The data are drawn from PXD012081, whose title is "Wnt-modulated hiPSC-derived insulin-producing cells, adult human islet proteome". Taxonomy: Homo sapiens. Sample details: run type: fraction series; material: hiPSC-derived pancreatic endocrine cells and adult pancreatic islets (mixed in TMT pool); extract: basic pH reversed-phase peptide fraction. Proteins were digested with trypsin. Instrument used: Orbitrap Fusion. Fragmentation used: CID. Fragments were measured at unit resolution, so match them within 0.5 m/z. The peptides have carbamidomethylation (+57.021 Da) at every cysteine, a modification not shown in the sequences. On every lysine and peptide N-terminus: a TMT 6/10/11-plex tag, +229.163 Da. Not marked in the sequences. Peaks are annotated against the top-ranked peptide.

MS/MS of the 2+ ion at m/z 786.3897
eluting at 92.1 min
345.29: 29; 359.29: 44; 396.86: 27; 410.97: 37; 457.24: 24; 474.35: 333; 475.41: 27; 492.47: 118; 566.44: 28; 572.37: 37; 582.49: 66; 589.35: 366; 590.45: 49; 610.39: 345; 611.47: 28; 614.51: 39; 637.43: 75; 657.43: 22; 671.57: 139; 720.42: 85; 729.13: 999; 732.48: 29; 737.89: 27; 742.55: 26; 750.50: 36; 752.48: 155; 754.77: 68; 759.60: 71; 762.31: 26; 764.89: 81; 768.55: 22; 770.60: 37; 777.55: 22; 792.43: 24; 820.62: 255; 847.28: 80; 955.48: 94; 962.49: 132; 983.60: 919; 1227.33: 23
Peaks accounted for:
- 729.13: b11++
- 983.60: b7
- 589.35: y5
- 610.39: b4
- 474.35: y4-H2O
- 820.62: b6
- 752.48: y6
- 671.57: b10++
- 962.49: y8
- 492.47: y4 or b7++
- 955.48: a7
- 582.49: a4
- 590.45: y5 isotope
- 572.37: y5-NH3
- 611.47: b4 isotope
- 475.41: y4-H2O isotope
- 777.55: precursor-H2O++
Peptide: DAGHPLYPFNDP
How sure: almost certain, 99%
Modified residues: only the fixed ones
Calculated monoisotopic mass: 1570.7619 Da
Share of listed intensity explained: 81%
Source protein: Aldo-keto reductase family 1 member A1 (AKR1A1, P14550)
Protein positions: 313-324
Residues whose order the peaks leave open: D1-H4, P5-L6, P8-N10